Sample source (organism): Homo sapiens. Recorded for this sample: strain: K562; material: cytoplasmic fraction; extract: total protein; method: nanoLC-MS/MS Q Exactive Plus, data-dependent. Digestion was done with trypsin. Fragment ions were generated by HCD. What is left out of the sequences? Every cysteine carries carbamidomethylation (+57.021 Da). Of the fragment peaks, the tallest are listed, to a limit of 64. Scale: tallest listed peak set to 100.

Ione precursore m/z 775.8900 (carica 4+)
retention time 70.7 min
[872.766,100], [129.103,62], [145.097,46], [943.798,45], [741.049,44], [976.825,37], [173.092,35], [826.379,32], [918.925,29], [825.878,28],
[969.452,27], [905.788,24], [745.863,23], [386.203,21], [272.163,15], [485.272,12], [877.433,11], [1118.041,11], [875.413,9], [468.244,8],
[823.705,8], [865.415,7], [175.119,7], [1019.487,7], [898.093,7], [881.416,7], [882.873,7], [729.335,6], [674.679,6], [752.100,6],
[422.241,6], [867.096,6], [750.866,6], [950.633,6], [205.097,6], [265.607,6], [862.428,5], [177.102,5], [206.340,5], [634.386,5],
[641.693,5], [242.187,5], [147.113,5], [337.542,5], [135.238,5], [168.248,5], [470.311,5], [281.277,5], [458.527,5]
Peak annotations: 145.097: a2+, 173.092: b2+, 175.119: y1+, 272.163: b3+, 386.203: b4+, 468.244: b5-NH3+, 485.272: b5+, 745.863: y13++, 825.878: y14++, 826.379: y14++ iso1, 872.766: y23+++, 875.413: y15++, 905.788: y24+++, 918.925: y16++, 943.798: y25+++, 969.452: y17++, 976.825: y26+++, 1118.041: y20++
Peptide candidates: {"TAVNVPRQPTVTSVCSETSQELAEGQRR": 0.90}
Calculated mass: 3099.5367 Da | Precursor mass error: -1.9 ppm | Matched intensity: 65% | Cleavages seen: 11 of 27 | Source protein: PDZ and LIM domain protein 5 (PDLIM5, Q96HC4) | Residues: 199-226 | Protein's organism: Homo sapiens | Measured neutral mass: 3099.531 Da | Residues whose order the peaks leave open: T1-A2, P6-Q8, P9-V11, S16-R27